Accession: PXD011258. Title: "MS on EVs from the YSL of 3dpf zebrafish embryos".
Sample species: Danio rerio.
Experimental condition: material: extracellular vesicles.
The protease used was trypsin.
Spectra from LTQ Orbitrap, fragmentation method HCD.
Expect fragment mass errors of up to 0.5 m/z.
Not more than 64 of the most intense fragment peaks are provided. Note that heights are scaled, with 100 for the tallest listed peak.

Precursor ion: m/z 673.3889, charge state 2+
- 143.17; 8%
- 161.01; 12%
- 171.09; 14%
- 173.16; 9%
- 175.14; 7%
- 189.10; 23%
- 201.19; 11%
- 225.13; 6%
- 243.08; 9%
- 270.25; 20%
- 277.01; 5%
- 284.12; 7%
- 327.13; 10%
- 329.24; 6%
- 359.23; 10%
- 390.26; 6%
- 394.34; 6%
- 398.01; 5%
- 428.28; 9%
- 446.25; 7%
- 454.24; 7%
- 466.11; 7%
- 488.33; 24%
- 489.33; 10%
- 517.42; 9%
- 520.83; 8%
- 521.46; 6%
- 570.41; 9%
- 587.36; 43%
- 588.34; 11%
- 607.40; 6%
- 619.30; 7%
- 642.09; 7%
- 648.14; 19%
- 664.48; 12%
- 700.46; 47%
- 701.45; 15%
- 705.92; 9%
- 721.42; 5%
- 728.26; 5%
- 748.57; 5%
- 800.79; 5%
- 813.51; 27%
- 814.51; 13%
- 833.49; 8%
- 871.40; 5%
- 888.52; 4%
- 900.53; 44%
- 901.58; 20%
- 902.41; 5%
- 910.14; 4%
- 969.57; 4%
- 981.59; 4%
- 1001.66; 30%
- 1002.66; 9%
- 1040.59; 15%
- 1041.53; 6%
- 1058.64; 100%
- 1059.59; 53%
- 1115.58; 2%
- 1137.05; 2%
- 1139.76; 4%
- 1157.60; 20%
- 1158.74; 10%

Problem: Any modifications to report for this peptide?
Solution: Negative.

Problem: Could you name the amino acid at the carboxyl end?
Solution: Arginine (R).

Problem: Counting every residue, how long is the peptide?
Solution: It contains 13 residues.

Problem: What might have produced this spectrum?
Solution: STVGTSLLVELAR (very strong)

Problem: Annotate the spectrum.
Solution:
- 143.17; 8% unassigned
- 161.01; 12% a2
- 171.09; 14% b2-18
- 173.16; 9% unassigned
- 175.14; 7% y1
- 189.10; 23% b2
- 201.19; 11% unassigned
- 225.13; 6% unassigned
- 243.08; 9% unassigned
- 270.25; 20% b3-18
- 277.01; 5% unassigned
- 284.12; 7% unassigned
- 327.13; 10% b4-18
- 329.24; 6% unassigned
- 359.23; 10% y3
- 390.26; 6% unassigned
- 394.34; 6% unassigned
- 398.01; 5% unassigned
- 428.28; 9% b5-18
- 446.25; 7% b5
- 454.24; 7% unassigned
- 466.11; 7% unassigned
- 488.33; 24% y4
- 489.33; 10% y4 M+1
- 517.42; 9% unassigned
- 520.83; 8% y10-18^2+
- 521.46; 6% unassigned
- 570.41; 9% y5-17 or y11-18^2+
- 587.36; 43% y5
- 588.34; 11% y5 M+1
- 607.40; 6% unassigned
- 619.30; 7% unassigned
- 642.09; 7% unassigned
- 648.14; 19% unassigned
- 664.48; 12% precursor-18^2+
- 700.46; 47% y6
- 701.45; 15% y6 M+1
- 705.92; 9% unassigned
- 721.42; 5% unassigned
- 728.26; 5% unassigned
- 748.57; 5% unassigned
- 800.79; 5% unassigned
- 813.51; 27% y7
- 814.51; 13% y7 M+1
- 833.49; 8% unassigned
- 871.40; 5% unassigned
- 888.52; 4% unassigned
- 900.53; 44% y8
- 901.58; 20% y8 M+1
- 902.41; 5% unassigned
- 910.14; 4% unassigned
- 969.57; 4% b10-18
- 981.59; 4% unassigned
- 1001.66; 30% y9
- 1002.66; 9% y9 M+1
- 1040.59; 15% y10-18
- 1041.53; 6% unassigned
- 1058.64; 100% y10
- 1059.59; 53% y10 M+1
- 1115.58; 2% unassigned
- 1137.05; 2% unassigned
- 1139.76; 4% y11-18
- 1157.60; 20% y11
- 1158.74; 10% y11 M+1